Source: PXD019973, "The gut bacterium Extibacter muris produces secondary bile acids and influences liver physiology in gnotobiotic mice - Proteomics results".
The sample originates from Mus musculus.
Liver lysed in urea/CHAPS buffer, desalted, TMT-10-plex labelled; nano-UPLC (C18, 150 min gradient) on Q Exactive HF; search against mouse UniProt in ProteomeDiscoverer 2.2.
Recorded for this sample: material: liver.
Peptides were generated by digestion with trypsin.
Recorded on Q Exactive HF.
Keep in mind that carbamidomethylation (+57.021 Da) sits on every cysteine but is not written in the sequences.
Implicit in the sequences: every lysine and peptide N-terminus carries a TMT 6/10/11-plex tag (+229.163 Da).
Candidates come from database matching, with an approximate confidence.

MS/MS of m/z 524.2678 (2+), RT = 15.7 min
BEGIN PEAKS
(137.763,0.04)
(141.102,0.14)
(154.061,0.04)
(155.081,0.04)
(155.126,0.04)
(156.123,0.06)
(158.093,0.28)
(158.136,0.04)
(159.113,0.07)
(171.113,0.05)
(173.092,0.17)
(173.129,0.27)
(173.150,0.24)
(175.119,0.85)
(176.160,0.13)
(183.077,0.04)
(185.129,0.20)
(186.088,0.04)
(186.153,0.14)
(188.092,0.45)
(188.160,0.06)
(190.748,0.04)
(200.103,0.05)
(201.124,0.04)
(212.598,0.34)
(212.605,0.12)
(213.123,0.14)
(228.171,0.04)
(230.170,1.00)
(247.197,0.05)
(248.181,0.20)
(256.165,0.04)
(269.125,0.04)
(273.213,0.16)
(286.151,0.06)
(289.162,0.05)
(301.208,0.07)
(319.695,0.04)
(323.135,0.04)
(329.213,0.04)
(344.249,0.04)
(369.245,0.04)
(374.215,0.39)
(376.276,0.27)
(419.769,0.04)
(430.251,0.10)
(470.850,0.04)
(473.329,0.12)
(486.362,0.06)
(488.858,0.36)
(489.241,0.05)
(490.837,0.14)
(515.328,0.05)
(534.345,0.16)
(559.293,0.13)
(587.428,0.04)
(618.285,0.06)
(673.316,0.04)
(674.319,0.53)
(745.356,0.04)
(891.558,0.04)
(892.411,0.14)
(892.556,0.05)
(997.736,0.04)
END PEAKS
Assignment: AEEDAQR
Confidence: 0.99
Modifications: only the fixed ones | Mass error: +1.4 ppm | Intensity explained: 42% | Bond coverage: 6 of 6 | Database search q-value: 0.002 | From protein: Plectin (Plec, Q9QXS1) | Position in protein: 2544-2550 | Protein's organism: Mus musculus | Neutral mass: 1046.521 Da
Peak identities: tag ion (230.17), y1 (175.12), b4 (674.32), y3 (374.22), y1-NH3 (158.09), a1 (273.21), b3 (559.29), b2 (430.25), b1 (301.21), y5 (618.29), y2-NH3 (286.15), y4 (489.24), b5 (745.36)